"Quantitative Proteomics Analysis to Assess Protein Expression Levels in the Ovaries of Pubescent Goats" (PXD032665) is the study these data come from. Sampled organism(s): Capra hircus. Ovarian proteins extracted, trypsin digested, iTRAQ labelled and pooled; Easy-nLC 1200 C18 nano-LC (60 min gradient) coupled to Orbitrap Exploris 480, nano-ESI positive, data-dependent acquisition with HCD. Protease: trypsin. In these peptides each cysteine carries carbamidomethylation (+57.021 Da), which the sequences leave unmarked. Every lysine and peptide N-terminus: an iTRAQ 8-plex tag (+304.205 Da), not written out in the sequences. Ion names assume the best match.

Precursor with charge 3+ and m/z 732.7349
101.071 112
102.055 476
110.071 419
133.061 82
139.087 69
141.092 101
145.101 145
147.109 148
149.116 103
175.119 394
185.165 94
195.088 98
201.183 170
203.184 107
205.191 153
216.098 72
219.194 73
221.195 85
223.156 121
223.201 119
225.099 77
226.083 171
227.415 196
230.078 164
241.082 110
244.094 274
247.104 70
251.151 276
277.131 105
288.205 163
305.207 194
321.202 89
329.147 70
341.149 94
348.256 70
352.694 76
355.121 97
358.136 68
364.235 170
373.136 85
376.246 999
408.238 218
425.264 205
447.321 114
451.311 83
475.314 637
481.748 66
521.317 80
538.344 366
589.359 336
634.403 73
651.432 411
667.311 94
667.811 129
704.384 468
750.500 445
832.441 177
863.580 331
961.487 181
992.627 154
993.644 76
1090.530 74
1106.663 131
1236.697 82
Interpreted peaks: {"y1 +R": 175.119, "y2 +L": 288.205, "y3 +H": 425.264, "y4 +L": 538.344, "y5 +I": 651.432, "y6 +V": 750.500, "y7 +L": 863.580, "y8 +E": 992.627, "y9 +N": 1106.663, "b1 +A": 376.246, "b2 +V": 475.314, "b3 +N": 589.359, "b4 +D": 704.384, "b5 +Q": 832.441, "b6 +E": 961.487, "b7 +E": 1090.530, "y3-17": 408.238, "y4-17": 521.317, "y5-17": 634.403, "a1": 348.256, "a2": 447.321, "internal-DQ-28": 216.098, "internal-LH-28": 223.156, "internal-ND": 230.078, "internal-DQ": 244.094, "internal-LH": 251.151, "internal-VND": 329.147, "internal-NDQ": 358.136, "internal-ILH": 364.235, "internal-DQE": 373.136, "imm(Q)": 101.071, "imm(E)": 102.055, "imm(H)": 110.071}
Top hit: AVNDQEENELVILHLR
P(correct): 99%
Error: -1.1 ppm
Backbone bonds with an ion: 15 of 15
Measured neutral mass: 2195.183 Da
Stretches of unproven order: none